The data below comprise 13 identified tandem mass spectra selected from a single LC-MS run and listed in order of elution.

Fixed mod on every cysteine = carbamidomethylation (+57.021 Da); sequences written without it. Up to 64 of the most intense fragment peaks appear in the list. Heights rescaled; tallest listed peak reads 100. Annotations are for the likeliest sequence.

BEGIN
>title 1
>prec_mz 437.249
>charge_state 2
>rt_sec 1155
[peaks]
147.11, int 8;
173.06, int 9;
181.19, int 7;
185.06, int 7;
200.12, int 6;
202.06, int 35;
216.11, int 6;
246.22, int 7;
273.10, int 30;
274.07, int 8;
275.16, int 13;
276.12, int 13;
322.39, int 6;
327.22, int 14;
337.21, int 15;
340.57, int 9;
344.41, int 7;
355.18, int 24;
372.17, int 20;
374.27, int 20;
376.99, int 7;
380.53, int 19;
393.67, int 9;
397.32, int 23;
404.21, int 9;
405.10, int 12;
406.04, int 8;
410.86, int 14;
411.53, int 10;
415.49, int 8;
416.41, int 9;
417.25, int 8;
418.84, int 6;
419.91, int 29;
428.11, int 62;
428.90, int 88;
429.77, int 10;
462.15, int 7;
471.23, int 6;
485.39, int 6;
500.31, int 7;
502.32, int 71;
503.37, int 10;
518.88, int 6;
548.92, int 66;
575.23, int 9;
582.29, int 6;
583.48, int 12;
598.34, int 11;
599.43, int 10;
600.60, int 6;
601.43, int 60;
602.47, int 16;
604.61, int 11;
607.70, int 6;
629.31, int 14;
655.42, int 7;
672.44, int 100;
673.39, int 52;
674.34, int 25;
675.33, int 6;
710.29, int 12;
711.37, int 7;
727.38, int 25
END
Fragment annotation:
672.44 → y6
502.32 → y4
428.11 → parent-H2O++
601.43 → y5
673.39 → y6 iso1
202.06 → b2
273.10 → b3
727.38 → b7
355.18 → b4-NH3
372.17 → b4
374.27 → y3
602.47 → y5 iso1
275.16 → y2
710.29 → b7-NH3
503.37 → y4 iso1
147.11 → y1
185.06 → b2-NH3
711.37 → b7-NH3 iso1
655.42 → y6-NH3
500.31 → b5
582.29 → b6-NH3
Best candidate: SNAVQVQK [near certain]

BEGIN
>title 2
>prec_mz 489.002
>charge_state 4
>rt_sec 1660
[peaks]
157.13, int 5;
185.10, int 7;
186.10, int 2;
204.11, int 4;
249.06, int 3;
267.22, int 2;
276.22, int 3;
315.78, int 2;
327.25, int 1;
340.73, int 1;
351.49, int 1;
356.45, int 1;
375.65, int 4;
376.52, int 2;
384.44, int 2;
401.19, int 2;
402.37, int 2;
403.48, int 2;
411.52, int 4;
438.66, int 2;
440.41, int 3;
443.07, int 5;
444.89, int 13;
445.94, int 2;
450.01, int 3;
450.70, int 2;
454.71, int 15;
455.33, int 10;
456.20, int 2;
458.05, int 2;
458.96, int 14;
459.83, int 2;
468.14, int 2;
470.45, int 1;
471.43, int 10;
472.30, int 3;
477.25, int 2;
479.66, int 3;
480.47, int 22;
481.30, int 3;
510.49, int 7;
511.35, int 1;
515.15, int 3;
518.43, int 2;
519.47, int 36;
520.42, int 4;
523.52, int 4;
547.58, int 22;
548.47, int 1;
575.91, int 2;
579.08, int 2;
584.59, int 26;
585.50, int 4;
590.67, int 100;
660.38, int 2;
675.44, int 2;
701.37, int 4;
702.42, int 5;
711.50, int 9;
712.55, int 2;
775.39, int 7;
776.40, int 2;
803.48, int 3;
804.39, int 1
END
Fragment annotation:
590.67 → y16+++
519.47 → y10++
547.58 → y15+++
454.71 → y9++
458.96 → b8++
185.10 → b2
575.91 → y11++
401.19 → b4
Best candidate: ALESKCNIESAPGVHGQR [near certain]

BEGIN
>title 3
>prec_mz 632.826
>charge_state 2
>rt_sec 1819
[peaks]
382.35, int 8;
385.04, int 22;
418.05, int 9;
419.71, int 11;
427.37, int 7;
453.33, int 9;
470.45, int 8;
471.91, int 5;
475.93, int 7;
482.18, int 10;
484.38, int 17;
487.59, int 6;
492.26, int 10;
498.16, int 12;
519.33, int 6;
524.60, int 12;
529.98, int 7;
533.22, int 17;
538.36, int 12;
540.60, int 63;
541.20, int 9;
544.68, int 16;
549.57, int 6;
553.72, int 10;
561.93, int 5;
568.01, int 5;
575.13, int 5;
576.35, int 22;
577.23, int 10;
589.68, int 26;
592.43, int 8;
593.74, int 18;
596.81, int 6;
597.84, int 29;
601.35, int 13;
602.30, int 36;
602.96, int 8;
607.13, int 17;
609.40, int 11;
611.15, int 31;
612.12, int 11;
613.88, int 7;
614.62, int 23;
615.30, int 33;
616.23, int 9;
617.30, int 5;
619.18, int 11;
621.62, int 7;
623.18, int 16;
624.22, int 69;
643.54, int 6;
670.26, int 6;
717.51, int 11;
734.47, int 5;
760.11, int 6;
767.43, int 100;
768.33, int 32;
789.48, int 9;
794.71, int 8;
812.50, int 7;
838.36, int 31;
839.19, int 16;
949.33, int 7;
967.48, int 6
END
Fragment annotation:
767.43 → y6
624.22 → parent-H2O++
540.60 → y9++
768.33 → y6 iso1
838.36 → y7
576.35 → y10++
484.38 → y8++
533.22 → y4
839.19 → y7 iso1
498.16 → b5
419.71 → y7++
418.05 → y3
427.37 → b4
949.33 → y8-H2O
967.48 → y8
670.26 → y5
Best candidate: IAIEAPHDNER [near certain]

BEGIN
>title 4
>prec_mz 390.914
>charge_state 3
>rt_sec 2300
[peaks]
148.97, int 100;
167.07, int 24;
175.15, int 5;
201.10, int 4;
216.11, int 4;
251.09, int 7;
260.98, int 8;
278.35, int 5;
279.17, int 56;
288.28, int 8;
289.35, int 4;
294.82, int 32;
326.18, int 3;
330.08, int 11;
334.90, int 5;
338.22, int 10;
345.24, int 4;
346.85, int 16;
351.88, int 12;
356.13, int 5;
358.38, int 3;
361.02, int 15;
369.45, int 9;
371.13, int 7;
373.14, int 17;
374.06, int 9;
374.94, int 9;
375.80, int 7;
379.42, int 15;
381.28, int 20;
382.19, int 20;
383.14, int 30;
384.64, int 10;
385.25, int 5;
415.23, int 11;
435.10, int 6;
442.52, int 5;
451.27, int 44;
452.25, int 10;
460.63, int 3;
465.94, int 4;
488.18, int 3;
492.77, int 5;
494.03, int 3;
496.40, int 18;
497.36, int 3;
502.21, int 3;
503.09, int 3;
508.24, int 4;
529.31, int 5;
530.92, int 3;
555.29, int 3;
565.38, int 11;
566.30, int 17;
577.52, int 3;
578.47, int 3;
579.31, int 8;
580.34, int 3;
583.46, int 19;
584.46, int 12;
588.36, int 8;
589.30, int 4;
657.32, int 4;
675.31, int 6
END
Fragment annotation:
451.27 → y3
294.82 → y4++
383.14 → b3
583.46 → b5
496.40 → b4
361.02 → b6++
351.88 → b6-H2O++
565.38 → b5-H2O
338.22 → y5++
452.25 → y3 iso1
288.28 → y2
588.36 → y4
675.31 → y5
175.15 → y1
497.36 → b4 iso1
Best candidate: RLLLSHYLR [near certain]

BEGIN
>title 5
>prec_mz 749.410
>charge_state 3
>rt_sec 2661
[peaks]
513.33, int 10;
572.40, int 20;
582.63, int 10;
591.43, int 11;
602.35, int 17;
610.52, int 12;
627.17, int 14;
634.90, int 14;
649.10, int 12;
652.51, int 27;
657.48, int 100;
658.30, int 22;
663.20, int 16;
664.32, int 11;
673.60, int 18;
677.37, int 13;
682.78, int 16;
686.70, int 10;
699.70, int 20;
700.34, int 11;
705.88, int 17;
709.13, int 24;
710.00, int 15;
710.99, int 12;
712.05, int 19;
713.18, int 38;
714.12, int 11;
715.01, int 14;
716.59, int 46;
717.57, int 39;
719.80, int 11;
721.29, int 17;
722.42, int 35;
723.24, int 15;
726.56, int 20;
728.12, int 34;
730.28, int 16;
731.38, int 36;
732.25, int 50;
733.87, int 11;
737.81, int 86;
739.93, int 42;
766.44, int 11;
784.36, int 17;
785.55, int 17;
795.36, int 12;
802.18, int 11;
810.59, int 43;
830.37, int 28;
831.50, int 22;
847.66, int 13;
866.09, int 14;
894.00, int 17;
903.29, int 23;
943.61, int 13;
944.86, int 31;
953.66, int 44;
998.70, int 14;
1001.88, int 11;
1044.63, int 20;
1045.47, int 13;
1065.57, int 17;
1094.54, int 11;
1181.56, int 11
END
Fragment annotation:
716.59 → y8
953.66 → y19++
810.59 → y16++
830.37 → y9
652.51 → b12++
709.13 → b13++
903.29 → y18++
572.40 → y6
1044.63 → y11
1065.57 → b10
1045.47 → y11 iso1
943.61 → y10
1181.56 → y12
591.43 → y12++
Best candidate: NPETGKPELVHTLNGSGLAVGR [very likely]

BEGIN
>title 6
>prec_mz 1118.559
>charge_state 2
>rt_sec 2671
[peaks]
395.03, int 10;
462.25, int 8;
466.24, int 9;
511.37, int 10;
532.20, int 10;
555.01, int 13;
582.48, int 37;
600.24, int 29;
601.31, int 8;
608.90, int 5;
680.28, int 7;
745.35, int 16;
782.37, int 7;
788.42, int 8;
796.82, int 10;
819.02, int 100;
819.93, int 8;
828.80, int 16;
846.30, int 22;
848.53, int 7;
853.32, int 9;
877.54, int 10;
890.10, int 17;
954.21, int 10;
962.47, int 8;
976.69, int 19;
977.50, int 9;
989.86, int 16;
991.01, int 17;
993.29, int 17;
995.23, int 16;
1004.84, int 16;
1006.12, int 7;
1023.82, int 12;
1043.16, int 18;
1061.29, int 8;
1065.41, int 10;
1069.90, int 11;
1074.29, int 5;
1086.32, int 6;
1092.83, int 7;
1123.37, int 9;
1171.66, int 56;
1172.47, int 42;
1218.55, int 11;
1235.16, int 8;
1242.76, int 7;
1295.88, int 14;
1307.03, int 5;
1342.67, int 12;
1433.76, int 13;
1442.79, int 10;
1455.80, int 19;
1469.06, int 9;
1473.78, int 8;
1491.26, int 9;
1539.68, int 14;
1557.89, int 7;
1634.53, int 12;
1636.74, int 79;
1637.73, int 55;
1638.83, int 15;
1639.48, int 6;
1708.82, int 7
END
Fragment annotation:
819.02 → y16++
1636.74 → y16
1171.66 → y11
1637.73 → y16 iso1
1172.47 → y11 iso1
600.24 → b7
846.30 → y8
745.35 → y7
1539.68 → y15
1065.41 → b12
1473.78 → b16-H2O
462.25 → y4
601.31 → b7 iso1
680.28 → b8-NH3
1242.76 → y12
Best candidate: VAAGETAPPAEAPVETPADDTAR [very likely]

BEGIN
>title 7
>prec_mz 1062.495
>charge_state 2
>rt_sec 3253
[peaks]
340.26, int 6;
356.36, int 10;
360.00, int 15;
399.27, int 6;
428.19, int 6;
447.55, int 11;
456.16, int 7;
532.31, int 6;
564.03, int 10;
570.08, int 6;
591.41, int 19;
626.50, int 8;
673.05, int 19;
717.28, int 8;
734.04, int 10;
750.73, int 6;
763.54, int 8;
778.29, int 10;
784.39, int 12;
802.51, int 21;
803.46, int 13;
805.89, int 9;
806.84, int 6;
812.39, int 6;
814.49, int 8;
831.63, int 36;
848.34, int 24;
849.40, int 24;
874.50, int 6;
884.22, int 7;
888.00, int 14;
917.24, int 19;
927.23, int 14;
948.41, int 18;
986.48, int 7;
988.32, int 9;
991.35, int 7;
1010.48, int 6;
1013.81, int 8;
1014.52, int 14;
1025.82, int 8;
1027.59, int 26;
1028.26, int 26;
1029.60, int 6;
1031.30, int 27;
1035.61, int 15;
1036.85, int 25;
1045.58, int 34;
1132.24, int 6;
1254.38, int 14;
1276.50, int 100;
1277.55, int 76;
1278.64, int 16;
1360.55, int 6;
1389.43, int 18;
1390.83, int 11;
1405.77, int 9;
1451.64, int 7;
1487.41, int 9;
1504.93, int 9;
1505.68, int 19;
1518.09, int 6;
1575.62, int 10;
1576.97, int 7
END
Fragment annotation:
1276.50 → y11
1277.55 → y11 iso1
848.34 → b8
673.05 → y6
917.24 → y8
1389.43 → y12
360.00 → y3
888.00 → y16++
927.23 → b9-H2O
717.28 → b7-H2O
1451.64 → b13
Best candidate: SFDEAANLPFDDEPESGKR [very likely]

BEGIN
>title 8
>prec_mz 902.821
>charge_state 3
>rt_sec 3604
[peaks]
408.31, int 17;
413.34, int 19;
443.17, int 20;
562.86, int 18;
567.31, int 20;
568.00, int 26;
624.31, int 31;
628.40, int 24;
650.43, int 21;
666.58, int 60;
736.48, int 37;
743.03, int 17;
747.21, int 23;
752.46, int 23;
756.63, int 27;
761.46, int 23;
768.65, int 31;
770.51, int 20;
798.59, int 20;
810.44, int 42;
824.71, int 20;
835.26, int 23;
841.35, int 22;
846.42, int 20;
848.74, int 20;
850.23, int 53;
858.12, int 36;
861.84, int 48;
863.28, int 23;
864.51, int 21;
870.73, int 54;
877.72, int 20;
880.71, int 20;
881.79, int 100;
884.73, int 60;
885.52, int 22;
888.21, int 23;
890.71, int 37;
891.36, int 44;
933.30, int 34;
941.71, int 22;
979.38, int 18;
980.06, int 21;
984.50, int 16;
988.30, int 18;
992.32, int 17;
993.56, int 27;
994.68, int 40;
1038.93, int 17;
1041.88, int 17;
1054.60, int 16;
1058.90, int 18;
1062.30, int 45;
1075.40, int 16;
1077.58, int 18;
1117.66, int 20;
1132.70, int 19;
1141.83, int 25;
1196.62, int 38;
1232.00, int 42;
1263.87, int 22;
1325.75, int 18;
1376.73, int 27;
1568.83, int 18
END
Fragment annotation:
810.44 → b8
994.68 → b10
1196.62 → b12
624.31 → y5 or b6
993.56 → y8
752.46 → y6
567.31 → b5
1325.75 → b13
1041.88 → y18++ or b19++
Best candidate: ARLPEGVSALSDEQLM[Oxidation]QLKNTYVK [very likely]

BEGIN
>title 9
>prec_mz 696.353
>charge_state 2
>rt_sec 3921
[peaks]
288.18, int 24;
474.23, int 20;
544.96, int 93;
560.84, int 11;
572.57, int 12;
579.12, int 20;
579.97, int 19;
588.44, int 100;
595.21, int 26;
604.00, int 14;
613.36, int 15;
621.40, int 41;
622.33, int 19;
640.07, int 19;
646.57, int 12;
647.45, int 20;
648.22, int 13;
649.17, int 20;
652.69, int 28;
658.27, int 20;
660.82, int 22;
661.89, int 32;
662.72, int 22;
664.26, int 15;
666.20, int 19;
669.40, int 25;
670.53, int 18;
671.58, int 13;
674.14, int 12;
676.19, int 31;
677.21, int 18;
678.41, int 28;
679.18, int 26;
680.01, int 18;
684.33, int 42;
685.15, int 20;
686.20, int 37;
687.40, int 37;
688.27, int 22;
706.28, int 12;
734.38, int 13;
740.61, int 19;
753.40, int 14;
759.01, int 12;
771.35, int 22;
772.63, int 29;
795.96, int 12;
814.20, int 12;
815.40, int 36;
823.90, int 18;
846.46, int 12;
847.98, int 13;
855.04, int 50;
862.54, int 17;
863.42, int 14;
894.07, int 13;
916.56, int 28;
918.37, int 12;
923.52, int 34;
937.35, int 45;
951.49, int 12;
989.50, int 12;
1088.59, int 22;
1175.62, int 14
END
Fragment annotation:
588.44 → y10++
544.96 → y9++
621.40 → y5
687.40 → parent-H2O++
288.18 → y2
771.35 → b7
1088.59 → y9
658.27 → b6
474.23 → y4
622.33 → y5 iso1
862.54 → y7
1175.62 → y10
753.40 → b7-H2O
734.38 → y6
989.50 → b9
918.37 → b8
Best candidate: SESPEQIFADIR [near certain]

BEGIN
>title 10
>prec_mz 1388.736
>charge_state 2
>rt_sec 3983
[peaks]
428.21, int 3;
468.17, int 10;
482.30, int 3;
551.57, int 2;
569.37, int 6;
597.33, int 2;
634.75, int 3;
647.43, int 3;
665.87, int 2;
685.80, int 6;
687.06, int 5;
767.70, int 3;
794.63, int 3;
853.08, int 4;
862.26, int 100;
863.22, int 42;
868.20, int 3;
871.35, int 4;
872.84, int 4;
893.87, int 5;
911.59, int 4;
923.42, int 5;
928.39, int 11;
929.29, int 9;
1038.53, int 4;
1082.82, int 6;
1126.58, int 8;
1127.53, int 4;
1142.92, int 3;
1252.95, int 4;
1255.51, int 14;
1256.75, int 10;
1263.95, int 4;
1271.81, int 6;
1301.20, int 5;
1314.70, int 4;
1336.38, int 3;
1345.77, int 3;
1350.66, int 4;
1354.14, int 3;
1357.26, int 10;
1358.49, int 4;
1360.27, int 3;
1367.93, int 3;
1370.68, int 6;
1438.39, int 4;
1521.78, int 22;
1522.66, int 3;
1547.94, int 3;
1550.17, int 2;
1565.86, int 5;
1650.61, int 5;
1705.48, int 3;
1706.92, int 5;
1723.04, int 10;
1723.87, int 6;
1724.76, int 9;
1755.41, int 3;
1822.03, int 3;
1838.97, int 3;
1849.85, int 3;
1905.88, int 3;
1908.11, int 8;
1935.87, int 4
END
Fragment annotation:
862.26 → y17++
1521.78 → b13
1255.51 → y13
928.39 → y10
1723.04 → y17
1126.58 → y12
1723.87 → y17 iso1
569.37 → b4-H2O
1370.68 → y14
685.80 → y14++
1650.61 → b14
1127.53 → y12 iso1
871.35 → y9
1522.66 → b13 iso1
1905.88 → b17
Best candidate: FIYYVGPVDPVRDEVVGPAGPTTATR [very likely]

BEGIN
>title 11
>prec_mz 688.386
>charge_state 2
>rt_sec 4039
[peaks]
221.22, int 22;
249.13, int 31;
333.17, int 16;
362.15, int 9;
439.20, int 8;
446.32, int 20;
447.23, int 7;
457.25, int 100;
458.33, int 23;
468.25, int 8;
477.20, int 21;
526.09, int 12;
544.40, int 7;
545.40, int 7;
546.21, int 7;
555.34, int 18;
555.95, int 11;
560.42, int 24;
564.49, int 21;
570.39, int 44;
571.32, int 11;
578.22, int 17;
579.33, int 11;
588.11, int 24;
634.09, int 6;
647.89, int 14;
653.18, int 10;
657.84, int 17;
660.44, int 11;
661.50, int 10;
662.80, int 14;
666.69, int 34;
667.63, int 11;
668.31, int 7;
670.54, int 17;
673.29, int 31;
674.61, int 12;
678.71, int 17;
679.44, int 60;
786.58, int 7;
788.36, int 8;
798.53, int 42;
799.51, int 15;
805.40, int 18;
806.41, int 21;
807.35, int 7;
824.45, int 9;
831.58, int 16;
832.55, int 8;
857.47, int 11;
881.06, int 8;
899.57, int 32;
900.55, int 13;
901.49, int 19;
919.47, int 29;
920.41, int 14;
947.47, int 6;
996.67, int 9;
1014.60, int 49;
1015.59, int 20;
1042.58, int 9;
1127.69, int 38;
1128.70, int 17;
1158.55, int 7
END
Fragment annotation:
457.25 → y5
679.44 → parent-H2O++
1014.60 → y10
570.39 → y6
798.53 → y8
1127.69 → y11
899.57 → y9
249.13 → b2
673.29 → b6-H2O
919.47 → b8
458.33 → y5 iso1
221.22 → a2
806.41 → b7
564.49 → y11++
477.20 → b4
1015.59 → y10 iso1
901.49 → b8-H2O
1128.70 → y11 iso1
578.22 → b5
799.51 → y8 iso1
920.41 → b8 iso1
900.55 → y9 iso1
571.32 → y6 iso1
362.15 → b3
439.20 → y5-H2O
788.36 → b7-H2O
807.35 → b7 iso1
1158.55 → b11
668.31 → y7-NH3
Best candidate: TFIDTLDIPAAAK [near certain]

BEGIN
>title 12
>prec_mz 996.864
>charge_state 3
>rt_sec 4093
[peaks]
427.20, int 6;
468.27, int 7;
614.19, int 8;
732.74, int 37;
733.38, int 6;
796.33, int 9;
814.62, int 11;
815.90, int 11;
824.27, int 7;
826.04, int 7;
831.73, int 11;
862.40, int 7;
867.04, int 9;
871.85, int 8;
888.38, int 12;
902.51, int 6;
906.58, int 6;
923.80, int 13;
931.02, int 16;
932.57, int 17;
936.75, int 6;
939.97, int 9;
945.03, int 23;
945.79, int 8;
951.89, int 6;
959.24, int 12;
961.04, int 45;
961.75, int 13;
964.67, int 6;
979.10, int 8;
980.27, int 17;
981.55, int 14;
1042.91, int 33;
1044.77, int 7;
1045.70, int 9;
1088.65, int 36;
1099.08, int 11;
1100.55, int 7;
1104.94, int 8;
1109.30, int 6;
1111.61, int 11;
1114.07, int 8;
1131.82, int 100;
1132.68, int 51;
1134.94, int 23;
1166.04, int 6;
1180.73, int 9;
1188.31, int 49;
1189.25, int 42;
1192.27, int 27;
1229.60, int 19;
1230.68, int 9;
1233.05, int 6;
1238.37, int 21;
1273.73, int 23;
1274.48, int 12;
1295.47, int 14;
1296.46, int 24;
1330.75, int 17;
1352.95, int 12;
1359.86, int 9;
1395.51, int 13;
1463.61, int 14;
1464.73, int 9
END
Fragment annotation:
1131.82 → y21++
1188.31 → y22++
945.03 → y17++
1295.47 → y24++
1395.51 → y26++
888.38 → y16++
959.24 → b19++
831.73 → y15++
814.62 → b8
796.33 → b8-H2O or y14++
614.19 → b6
1044.77 → y19++
1100.55 → b11
906.58 → b26+++
Best candidate: AQSLDVLSSQANIAGYKAVMLAANHYPR [very likely]

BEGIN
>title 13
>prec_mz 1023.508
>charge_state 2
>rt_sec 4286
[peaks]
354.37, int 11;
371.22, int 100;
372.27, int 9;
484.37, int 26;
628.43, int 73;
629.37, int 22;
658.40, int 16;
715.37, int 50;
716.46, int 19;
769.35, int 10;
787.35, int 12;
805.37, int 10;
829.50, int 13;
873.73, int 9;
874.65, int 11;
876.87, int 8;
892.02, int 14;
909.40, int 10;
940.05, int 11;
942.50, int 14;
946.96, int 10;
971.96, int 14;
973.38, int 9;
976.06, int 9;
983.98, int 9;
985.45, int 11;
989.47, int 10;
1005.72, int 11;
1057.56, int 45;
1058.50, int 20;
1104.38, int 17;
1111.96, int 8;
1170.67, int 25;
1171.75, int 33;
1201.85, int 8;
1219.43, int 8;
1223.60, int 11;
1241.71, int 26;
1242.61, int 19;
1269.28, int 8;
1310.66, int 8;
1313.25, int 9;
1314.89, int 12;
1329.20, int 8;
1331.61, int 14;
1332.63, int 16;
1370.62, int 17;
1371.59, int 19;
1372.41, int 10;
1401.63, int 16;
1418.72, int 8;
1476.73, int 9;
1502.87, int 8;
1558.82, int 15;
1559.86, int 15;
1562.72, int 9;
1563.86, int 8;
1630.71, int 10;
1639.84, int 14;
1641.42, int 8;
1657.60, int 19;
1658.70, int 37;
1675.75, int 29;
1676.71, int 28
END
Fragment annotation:
371.22 → y3
628.43 → y6
715.37 → y7
1057.56 → y10
1658.70 → b17-NH3
1675.75 → b17
1676.71 → b17 iso1
484.37 → y4
1241.71 → y12
1170.67 → y11
629.37 → y6 iso1
1058.50 → y10 iso1
1242.61 → y12 iso1
716.46 → y7 iso1
1104.38 → b11
1370.62 → y13
1401.63 → b14-NH3
1558.82 → y15
1559.86 → y15 iso1
1331.61 → b13
942.50 → y9
787.35 → b8-H2O
989.47 → b10
805.37 → b8
1562.72 → b16
372.27 → y3 iso1
1563.86 → b16 iso1
1418.72 → b14
Best candidate: EASEAGMEALDNLSGSIPVR [near certain]

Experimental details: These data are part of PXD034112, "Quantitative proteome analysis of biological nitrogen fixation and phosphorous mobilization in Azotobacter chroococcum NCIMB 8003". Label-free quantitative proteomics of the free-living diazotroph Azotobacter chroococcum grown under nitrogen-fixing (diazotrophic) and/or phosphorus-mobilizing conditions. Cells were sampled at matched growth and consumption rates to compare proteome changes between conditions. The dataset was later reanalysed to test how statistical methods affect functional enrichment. Recorded for this sample: organism: Azotobacter chroococcum; strain: NCIMB 8003; material: cells. Digestion: trypsin. Fragmentation: CID; instrument: Orbitrap Fusion. Expect fragment mass errors of up to 0.5 m/z.